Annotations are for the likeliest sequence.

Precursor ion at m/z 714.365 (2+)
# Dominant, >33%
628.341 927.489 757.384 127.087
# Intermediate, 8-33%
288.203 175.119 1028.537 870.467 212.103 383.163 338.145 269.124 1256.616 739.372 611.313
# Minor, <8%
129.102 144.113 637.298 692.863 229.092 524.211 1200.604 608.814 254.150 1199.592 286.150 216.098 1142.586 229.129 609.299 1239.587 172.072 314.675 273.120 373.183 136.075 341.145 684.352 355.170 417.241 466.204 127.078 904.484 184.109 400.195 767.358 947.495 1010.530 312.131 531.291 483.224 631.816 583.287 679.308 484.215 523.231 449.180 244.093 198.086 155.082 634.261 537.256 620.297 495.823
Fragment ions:
- y_1, 175.119
- y_2, 288.203
- y_3, 417.241
- y_4, 531.291
- y_5, 628.341
- y_6, 757.384
- y_7, 870.467
- y_8, 927.489
- y_9, 1028.537
- y_10, 1142.586
- y_11, 1199.592
- y_12, 1256.616
- b_2, 229.129
- b_3, 286.150
- b_4, 400.195
- y_5-NH3, 611.313
- y_6-H2O, 739.372
- y_9-H2O, 1010.530
- y_12-NH3, 1239.587
- y_12-NH3^2+, 620.297
- b_2-NH3, 212.103
- b_3-NH3, 269.124
- b_4-NH3, 383.163
- b_5-H2O, 483.224
- b_5-NH3, 484.215
- a_1, 144.113
- internal-GN, 172.072
- internal-NT-H2O, 198.086
- internal-NT, 216.098
- internal-GGN, 229.092
- internal-NE, 244.093
- internal-GNT, 273.120
- internal-EPN, 341.145
- y_11 M+1, 1200.604
Best hit: K[Carbamyl]GGNTGLEPNEIR
Estimated probability: 0.75
Alternative assignments: [Carbamyl]-KGGNTGLEPNEIR (0.10)
The doubt is over which residue is modified.
Source protein: K Homology domain-containing protein (PTSG_00962, F2TY00)
Organism: Salpingoeca rosetta
Measured neutral mass: 1426.715 Da

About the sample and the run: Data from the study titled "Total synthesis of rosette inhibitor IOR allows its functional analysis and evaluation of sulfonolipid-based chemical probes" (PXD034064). Protein cleavage by trypsin.